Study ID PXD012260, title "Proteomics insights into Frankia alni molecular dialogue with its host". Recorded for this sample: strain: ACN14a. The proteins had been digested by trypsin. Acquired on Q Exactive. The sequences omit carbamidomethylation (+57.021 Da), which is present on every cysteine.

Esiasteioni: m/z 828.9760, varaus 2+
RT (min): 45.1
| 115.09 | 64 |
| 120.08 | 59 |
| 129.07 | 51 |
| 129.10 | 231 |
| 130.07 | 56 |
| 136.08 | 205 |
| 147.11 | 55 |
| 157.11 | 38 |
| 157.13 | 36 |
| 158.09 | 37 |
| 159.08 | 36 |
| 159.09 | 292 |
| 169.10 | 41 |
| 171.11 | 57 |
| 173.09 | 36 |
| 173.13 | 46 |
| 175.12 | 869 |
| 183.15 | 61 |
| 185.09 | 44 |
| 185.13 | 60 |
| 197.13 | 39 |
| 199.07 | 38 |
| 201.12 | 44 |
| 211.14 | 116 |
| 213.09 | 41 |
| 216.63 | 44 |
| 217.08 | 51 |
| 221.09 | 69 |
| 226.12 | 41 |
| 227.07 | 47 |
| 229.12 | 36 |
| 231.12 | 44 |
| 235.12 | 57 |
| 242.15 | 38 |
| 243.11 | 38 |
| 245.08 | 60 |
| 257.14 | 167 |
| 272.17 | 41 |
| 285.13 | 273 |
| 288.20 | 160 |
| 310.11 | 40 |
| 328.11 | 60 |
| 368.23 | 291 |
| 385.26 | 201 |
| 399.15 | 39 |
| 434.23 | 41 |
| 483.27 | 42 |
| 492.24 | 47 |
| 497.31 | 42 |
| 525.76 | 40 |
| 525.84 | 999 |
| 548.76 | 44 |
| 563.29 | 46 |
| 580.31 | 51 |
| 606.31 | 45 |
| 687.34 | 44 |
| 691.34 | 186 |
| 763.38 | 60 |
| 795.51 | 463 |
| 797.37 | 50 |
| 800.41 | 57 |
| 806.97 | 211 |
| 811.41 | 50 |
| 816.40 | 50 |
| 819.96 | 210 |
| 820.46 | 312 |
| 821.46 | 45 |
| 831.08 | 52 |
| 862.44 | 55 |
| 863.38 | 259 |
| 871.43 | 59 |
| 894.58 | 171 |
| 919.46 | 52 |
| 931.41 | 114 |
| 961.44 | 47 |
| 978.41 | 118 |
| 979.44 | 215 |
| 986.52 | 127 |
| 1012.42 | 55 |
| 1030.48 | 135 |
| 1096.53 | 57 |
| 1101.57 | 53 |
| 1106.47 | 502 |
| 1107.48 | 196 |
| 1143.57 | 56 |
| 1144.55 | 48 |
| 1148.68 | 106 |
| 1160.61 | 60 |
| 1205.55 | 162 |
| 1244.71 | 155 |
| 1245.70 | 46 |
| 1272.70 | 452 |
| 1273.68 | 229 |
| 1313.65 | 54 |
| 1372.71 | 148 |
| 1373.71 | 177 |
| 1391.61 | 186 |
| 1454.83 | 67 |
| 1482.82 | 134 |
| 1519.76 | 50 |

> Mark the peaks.
175.12 = y1 +R; 288.20 = y2 +L; 385.26 = y3 +P; 795.51 = y7; 894.58 = y8 +V; 525.84 = y9^2+ +R; 221.09 = b2 +YG; 492.24 = b5 +ATV; 763.38 = b7 +DR; 862.44 = b8 +V; 580.31 = b11^2+ +PTV; 1272.70 = b12 +I; 1482.82 = b14 +PL; 157.11 = y1-18; 158.09 = y1-17; 368.23 = y3-17; 1148.68 = y10-17; 1244.71 = a12; 1454.83 = a14; 819.96 = parent-18^2+; 820.46 = parent-17^2+; 129.07 = internal-GA; 173.09 = internal-AT; 173.13 = internal-TV-28; 183.15 = internal-IP-28; 197.13 = internal-VP; 201.12 = internal-TV; 211.14 = internal-IP; 136.08 = imm(Y)

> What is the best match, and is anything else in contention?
{"YGATVDRVPTVIPLR": 0.99}
Apparently also in the isolation window: EDTASLDKHVWVGADGDQAWMR, charge 3, m/z 829.71; its peaks: 245.08 = b2; 691.34 = y5; 863.38 = y7; 978.41 = y8; 1096.53 = b10; 1106.47 = y10; 1391.61 = y12